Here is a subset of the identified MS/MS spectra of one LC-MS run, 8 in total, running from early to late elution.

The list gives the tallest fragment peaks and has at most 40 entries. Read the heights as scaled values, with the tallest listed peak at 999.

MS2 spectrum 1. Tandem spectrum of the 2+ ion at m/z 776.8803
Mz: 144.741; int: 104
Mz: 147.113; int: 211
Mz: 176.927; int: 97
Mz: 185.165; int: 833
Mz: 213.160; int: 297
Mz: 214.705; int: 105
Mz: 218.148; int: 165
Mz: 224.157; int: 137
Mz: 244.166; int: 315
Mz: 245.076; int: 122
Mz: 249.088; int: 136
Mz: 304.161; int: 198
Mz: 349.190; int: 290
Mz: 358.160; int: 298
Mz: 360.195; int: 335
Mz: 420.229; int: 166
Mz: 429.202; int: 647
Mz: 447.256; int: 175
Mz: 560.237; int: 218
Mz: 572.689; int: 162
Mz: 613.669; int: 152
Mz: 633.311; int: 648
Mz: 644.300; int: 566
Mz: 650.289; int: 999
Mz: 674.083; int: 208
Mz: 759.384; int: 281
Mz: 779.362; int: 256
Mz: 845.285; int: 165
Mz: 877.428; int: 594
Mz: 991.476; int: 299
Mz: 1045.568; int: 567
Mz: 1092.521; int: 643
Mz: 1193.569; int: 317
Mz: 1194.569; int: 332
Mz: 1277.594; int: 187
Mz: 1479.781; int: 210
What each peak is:
147.113  y1 +K
447.256  y4 +NSV
877.428  y8
991.476  y9 +N
1092.521  y10 +T
1193.569  y11 +T
213.160  b2 +VI
360.195  b3 +M[Oxidation]
185.165  a2
1194.569  y11 M+1
First choice: VIM[Oxidation]TTNVSDENSVK [confident]
Chemical formula: C63H109N17O26S; Explained intensity: 35%; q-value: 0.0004; Neutral mass: 1551.746 Da

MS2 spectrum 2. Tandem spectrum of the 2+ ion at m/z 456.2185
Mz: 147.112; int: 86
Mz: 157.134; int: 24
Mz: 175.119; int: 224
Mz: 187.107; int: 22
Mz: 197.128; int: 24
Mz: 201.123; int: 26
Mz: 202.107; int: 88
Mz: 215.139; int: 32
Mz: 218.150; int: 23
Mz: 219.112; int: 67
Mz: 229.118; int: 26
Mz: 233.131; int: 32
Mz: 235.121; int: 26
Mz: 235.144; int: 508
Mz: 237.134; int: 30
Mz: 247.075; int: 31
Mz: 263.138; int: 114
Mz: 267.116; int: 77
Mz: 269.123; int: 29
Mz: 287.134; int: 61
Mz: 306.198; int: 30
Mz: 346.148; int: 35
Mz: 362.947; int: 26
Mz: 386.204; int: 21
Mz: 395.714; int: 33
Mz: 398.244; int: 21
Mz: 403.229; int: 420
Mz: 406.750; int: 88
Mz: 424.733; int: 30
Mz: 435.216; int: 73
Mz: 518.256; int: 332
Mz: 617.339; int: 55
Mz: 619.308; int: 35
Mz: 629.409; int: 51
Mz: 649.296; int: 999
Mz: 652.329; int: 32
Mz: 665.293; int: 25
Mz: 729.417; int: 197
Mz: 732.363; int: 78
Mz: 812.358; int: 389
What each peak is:
175.119  y1 +R
403.229  y3 +VE
518.256  y4 +D
649.296  y5 +M
812.358  y6 +Y
263.138  b2 +VY
287.134  y2-17
386.204  y3-17
235.144  a2
201.123  internal VE-28
229.118  internal VE
247.075  internal MD
First choice: VYMDVER [confident]
Chemical formula: C39H62N10O13S; Explained intensity: 70%; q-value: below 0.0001; Neutral mass: 910.422 Da

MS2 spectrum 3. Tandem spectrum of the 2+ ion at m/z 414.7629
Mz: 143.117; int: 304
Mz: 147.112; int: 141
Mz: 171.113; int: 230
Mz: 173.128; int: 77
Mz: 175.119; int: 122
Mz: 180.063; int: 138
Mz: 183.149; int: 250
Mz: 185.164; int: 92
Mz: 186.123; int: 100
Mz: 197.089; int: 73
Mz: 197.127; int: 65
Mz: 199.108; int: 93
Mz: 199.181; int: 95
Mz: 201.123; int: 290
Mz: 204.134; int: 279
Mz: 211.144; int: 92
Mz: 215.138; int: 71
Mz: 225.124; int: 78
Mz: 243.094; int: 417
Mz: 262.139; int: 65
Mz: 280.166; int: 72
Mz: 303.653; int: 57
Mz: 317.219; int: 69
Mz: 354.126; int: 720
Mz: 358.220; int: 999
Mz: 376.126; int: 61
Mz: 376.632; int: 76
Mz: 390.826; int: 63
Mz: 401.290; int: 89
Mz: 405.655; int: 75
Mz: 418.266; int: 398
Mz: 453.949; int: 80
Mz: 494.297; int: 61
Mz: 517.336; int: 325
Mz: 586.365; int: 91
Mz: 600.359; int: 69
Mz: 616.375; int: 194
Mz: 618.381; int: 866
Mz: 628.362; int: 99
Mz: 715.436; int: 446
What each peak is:
147.112  y1 +K
204.134  y2 +G
317.219  y3 +L
418.266  y4 +T
517.336  y5 +V
618.381  y6 +T
715.436  y7 +P
358.220  y7^2
211.144  b2 +LP
186.123  y2-18
201.123  y4-17^2
494.297  b5-18
183.149  a2
143.117  internal LG-28
171.113  internal LG
197.127  internal TL-18
199.108  internal PT
215.138  internal TL
First choice: LPTVTLGK [confident]
Chemical formula: C38H69N9O11; Explained intensity: 64%; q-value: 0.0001; Neutral mass: 827.511 Da

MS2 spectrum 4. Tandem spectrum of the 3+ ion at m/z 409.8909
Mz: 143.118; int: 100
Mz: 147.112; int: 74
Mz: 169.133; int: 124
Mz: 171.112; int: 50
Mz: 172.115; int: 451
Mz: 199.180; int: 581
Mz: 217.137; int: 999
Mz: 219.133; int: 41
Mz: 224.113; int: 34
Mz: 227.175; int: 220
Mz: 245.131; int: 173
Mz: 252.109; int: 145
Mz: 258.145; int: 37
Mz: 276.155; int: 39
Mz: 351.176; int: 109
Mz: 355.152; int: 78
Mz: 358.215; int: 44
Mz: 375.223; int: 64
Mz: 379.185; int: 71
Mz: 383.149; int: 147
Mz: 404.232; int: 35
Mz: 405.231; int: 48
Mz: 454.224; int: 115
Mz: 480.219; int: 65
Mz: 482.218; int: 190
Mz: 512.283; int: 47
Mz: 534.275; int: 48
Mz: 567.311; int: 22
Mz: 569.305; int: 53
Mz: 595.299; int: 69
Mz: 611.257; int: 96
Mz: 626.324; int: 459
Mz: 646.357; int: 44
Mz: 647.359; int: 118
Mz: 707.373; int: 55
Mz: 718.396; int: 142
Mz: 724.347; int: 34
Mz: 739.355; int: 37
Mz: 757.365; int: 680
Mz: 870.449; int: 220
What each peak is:
147.112  y1 +K
276.155  y2 +E
375.223  y3 +V
512.283  y4 +H
569.305  y5 +G
626.324  y6 +G
757.365  y7 +M
379.185  y7^2
870.449  y8 +L
245.131  b2 +MI
358.215  b3 +L
258.145  y2-18
739.355  y7-18
217.137  a2
199.180  internal IL-28
227.175  internal IL
252.109  internal GGH
351.176  internal GGHV
383.149  internal MGGH
First choice: MILLMGGHVEK [confident]
Chemical formula: C54H94N14O14S2; Explained intensity: 68%; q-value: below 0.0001; Neutral mass: 1226.651 Da

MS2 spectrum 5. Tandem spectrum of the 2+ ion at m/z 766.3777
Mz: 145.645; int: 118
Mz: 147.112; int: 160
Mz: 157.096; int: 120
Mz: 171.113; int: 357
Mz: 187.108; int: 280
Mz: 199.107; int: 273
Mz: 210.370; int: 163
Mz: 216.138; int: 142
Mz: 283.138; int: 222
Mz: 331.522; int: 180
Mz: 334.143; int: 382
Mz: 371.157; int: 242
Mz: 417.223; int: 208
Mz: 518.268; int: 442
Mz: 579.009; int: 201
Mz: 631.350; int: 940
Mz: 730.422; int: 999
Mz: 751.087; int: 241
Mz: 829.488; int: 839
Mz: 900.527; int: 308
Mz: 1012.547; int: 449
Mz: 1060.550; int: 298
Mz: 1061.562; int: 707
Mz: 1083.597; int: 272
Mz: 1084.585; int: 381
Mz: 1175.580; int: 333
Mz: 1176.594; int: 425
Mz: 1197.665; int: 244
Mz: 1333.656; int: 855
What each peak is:
417.223  y5
518.268  y6 +T
631.350  y7 +L
730.422  y8 +V
829.488  y9 +V
900.527  y10 +A
1060.550  y11 +C[Carbamidomethyl]
1175.580  y12 +D
1333.656  y14 +SA
199.107  b2 +TP
171.113  a2
371.157  internal PSAD
1176.594  y12 M+1
First choice: TPSADC[Carbamidomethyl]AVVLTGGAGR [confident]
Chemical formula: C62H106N20O23S; Explained intensity: 60%; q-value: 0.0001; Neutral mass: 1530.741 Da

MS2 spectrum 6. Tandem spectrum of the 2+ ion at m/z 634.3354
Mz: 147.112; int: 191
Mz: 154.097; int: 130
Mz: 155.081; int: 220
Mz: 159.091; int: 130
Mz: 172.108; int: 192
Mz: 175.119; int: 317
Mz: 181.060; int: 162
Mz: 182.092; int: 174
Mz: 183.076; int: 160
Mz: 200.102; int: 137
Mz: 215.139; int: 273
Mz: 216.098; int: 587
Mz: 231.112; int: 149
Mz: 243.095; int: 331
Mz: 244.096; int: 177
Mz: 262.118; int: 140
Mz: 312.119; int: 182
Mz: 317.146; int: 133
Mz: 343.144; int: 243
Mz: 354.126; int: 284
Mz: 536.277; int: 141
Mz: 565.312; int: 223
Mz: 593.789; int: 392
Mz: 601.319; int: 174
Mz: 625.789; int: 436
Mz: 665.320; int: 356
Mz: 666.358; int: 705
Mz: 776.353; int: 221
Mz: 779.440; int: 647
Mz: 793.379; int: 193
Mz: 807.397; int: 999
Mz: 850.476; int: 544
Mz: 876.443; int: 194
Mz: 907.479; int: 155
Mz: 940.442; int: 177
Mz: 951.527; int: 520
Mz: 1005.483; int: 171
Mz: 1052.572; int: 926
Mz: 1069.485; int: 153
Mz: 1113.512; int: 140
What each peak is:
175.119  y1 +R
565.312  y5
666.358  y6 +T
779.440  y7 +L
850.476  y8 +A
951.527  y9 +T
1052.572  y10 +T
216.098  b2 +SQ
317.146  b3 +T
First choice: SQTTALTSGFVR [confident]
Chemical formula: C54H90N16O19; Explained intensity: 39%; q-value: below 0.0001; Neutral mass: 1266.656 Da

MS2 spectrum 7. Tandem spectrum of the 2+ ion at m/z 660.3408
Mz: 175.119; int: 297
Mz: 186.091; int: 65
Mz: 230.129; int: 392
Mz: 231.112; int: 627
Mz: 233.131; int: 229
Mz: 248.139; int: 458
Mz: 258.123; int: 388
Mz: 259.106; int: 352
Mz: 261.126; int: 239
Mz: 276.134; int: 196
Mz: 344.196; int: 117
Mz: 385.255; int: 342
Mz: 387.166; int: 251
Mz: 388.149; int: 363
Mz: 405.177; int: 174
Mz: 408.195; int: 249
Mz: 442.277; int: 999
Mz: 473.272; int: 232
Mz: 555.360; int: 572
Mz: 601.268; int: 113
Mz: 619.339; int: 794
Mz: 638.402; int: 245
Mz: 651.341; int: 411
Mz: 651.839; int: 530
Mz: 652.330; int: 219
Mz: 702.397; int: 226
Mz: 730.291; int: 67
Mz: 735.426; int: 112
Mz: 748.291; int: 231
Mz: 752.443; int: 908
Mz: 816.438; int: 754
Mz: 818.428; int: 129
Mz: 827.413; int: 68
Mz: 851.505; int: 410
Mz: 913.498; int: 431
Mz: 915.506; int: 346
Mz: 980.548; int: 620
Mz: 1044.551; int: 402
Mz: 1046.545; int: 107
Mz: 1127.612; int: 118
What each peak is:
175.119  y1 +R
385.255  y3 +PL
442.277  y4 +G
555.360  y5 +L
702.397  y6 +M[Oxidation]
816.438  y7 +N
915.506  y8 +V
1044.551  y9 +E
276.134  b2 +QF
405.177  b3 +E
638.402  y6-64
752.443  y7-64
851.505  y8-64
980.548  y9-64
1127.612  y10-64
258.123  b2-18
259.106  b2-17
387.166  b3-18
388.149  b3-17
748.291  b6-17
248.139  a2
651.341  precursor-18^2
233.131  internal M[Oxidation]L-28
261.126  internal M[Oxidation]L
651.839  precursor-18^2 M+1
First choice: QFEVNM[Oxidation]LGPLR [confident]
Chemical formula: C58H94N16O17S; Explained intensity: 73%; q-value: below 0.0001; Neutral mass: 1318.667 Da

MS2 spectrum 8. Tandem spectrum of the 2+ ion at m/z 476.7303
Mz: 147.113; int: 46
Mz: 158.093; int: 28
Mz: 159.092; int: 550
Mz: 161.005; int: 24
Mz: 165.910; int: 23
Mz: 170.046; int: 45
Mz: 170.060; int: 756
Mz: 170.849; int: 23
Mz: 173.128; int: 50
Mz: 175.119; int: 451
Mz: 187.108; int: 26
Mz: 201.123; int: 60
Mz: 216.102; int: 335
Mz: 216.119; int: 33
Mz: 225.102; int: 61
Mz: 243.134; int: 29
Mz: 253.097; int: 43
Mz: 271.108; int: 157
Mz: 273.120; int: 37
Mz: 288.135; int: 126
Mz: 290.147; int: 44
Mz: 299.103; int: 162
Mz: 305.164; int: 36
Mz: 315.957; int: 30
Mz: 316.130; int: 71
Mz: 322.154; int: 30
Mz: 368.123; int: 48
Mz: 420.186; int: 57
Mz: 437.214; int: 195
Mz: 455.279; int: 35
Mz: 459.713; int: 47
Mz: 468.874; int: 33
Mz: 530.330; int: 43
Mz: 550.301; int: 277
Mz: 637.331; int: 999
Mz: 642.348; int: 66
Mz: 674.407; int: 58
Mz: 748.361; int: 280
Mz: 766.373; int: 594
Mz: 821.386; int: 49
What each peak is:
175.119  y1 +R
290.147  y2 +D
437.214  y3 +F
550.301  y4 +L
637.331  y5 +S
766.373  y6 +E
316.130  b2 +WE
158.093  y1-17
273.120  y2-17
420.186  y3-17
748.361  y6-18
288.135  a2
173.128  internal SL-28
201.123  internal SL
159.092  W immonium
First choice: WESLFDR [confident]
Chemical formula: C44H61N11O13; Explained intensity: 63%; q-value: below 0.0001; Neutral mass: 951.446 Da

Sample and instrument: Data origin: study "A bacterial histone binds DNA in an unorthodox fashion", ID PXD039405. Sample details: organism: Bdellovibrio bacteriovorus; material: cells; extract: whole cell extract; method: Q Exactive, HCD, 120 min gradient. Protein cleavage by trypsin. The data were collected using HCD fragmentation.